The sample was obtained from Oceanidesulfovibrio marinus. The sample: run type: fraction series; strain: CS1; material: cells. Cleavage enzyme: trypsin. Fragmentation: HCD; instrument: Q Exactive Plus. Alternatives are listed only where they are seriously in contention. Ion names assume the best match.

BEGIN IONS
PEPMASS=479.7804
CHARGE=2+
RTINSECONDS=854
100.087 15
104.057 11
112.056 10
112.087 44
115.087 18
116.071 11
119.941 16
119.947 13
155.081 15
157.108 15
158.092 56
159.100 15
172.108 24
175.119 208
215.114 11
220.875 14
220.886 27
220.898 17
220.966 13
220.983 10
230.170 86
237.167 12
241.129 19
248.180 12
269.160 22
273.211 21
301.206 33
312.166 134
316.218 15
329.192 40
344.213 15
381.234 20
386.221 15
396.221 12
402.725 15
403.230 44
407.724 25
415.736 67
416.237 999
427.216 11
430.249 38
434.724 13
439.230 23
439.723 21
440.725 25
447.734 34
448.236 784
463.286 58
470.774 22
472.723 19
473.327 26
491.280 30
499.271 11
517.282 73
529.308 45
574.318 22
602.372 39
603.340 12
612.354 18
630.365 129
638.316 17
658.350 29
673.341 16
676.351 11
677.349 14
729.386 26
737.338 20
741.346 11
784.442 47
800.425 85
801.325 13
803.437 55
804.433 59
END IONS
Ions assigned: [(175.119, "y1 +R"), (329.192, "y3 +PG"), (529.308, "y5 +SL"), (658.350, "y6 +E"), (301.206, "b1 +[TMT6plex]-A"), (430.249, "b2 +E"), (517.282, "b3 +S"), (630.365, "b4 +L"), (784.442, "b6 +PG"), (157.108, "y1-18"), (158.092, "y1-17"), (215.114, "y2-17"), (312.166, "y3-17"), (499.271, "b3-18"), (612.354, "b4-18"), (273.211, "a1"), (602.372, "a4"), (470.774, "parent-18^2"), (427.216, "int(ESLP)"), (112.087, "immonium R-17"), (230.170, "tag ion")]
ID: [TMT6plex]-AESLPGR
Est. probability: 0.98
Modified residues: a TMT 6/10/11-plex tag on the N-terminus; Molecular formula: C38[13C]4H72N11[15N]O13; Theoretical neutral mass: 957.5446 Da; Precursor error: +1.7 ppm; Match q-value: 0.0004; Observed mass: 957.546 Da